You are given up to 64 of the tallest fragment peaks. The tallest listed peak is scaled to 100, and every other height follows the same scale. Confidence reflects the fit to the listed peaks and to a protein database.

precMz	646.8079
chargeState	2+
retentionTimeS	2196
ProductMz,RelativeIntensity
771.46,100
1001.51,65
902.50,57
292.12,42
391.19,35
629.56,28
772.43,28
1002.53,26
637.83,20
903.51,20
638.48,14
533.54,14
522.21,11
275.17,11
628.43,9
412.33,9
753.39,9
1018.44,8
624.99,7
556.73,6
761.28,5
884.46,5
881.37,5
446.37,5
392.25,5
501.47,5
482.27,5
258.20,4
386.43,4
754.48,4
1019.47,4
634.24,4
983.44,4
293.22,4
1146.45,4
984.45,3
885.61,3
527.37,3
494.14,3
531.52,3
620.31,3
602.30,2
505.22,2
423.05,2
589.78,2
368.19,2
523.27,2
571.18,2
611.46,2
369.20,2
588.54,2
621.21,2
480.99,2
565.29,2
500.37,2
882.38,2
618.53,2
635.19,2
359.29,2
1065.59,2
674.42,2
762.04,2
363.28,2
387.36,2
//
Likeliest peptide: YQVMPFDHQK
Match probability: 99%
Matched intensity: 76%
Peaks accounted for: 275.17 (y2) | 412.33 (y3) | 527.37 (y4) | 771.46 (y6) | 902.50 (y7) | 1001.51 (y8) | 292.12 (b2) | 391.19 (b3) | 522.21 (b4) | 881.37 (b7) | 1018.44 (b8) | 1146.45 (b9) | 258.20 (y2-NH3) | 753.39 (y6-H2O) | 884.46 (y7-H2O) | 983.44 (y8-H2O) | 505.22 (b4-NH3) | 602.30 (b5-NH3) | 363.28 (a3) | 494.14 (a4) | 637.83 (parent-H2O^2) | 392.25 (b3 M+1) | 523.27 (b4 M+1) | 754.48 (y6-H2O M+1) | 772.43 (y6 M+1) | 882.38 (b7 M+1) | 885.61 (y7-H2O M+1) | 903.51 (y7 M+1) | 1002.53 (y8 M+1) | 1019.47 (b8 M+1)

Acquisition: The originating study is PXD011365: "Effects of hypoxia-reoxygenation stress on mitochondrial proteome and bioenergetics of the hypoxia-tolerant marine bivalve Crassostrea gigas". The sample was prepared from Magallana gigas. Conditions of this sample: material: gill mitochondria. The digestion used trypsin. Frag. method: CID. MS2 resolution: low (0.5 m/z tolerance).